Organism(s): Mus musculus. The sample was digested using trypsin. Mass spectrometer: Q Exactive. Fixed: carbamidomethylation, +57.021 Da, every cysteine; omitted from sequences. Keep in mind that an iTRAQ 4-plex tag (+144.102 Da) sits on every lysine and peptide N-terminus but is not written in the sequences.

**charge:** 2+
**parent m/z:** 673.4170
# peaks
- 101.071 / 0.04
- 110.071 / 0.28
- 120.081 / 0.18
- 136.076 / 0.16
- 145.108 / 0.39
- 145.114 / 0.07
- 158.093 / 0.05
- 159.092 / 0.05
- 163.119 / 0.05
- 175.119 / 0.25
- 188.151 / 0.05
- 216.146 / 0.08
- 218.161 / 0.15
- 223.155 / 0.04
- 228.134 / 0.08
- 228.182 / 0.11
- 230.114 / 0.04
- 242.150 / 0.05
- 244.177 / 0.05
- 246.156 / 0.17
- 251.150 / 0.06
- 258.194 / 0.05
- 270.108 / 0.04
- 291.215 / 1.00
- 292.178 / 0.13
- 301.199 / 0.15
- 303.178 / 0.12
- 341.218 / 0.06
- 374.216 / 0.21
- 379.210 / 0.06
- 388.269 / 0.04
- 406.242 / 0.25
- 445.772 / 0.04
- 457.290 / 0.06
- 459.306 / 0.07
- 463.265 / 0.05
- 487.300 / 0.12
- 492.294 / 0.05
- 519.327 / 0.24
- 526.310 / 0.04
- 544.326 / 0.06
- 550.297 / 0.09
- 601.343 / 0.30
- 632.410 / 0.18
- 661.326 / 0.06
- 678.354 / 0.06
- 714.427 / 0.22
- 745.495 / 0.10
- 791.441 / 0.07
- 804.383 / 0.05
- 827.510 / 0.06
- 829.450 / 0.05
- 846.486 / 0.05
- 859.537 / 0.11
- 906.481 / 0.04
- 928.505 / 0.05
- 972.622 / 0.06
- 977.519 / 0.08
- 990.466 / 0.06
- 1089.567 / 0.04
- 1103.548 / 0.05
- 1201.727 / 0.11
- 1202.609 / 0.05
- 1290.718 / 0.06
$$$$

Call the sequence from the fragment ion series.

For precursor m/z 673.4170 and charge 2+: neutral mass 1344.819 Da.

The y-ion series, read from the C-terminus, with a start of 19.018 (water plus a proton):
y1 291.215: +272.197 = K(+144.10)
y2 406.242: +115.027 = D
y3 519.327: +113.085 = L/I
y4 632.410: +113.083 = L/I
y5 745.495: +113.085 = L/I
y6 859.537: +114.042 = N
y7 972.622: +113.085 = L/I
What remains between the final y ion and the whole peptide (MH+)? 373.20 = maybe Q + T, after taking off the terminal +144.10; order not shown

Reading from the N-terminal end, the b series starts at a proton (1.007):
b1 246.156: +245.149 = T with the terminal +144.10
b2 374.216: +128.060 = Q
b3 487.300: +113.084 = L/I
b4 601.343: +114.043 = N
b5 714.427: +113.084 = L/I
b6 827.510: +113.083 = L/I
From the last b ion to the whole peptide (MH+ - H2O): 500.31 = a gap, left open

Calculated mass 1344.822 Da; matched peptide TQLNLLLDK. Note that the steps do not separate L from I.

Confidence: 99%
Peak identities:
- 101.071: imm Q
- 145.108: cleaved tag
- 218.161: a1
- 228.134: int. LN
- 242.150: int. QL
- 246.156: b1
- 291.215: y1
- 341.218: int. LNL
- 374.216: b2
- 406.242: y2
- 459.306: a3
- 487.300: b3
- 519.327: y3
- 601.343: b4
- 632.410: y4
- 714.427: b5
- 745.495: y5
- 827.510: b6
- 859.537: y6
- 972.622: y7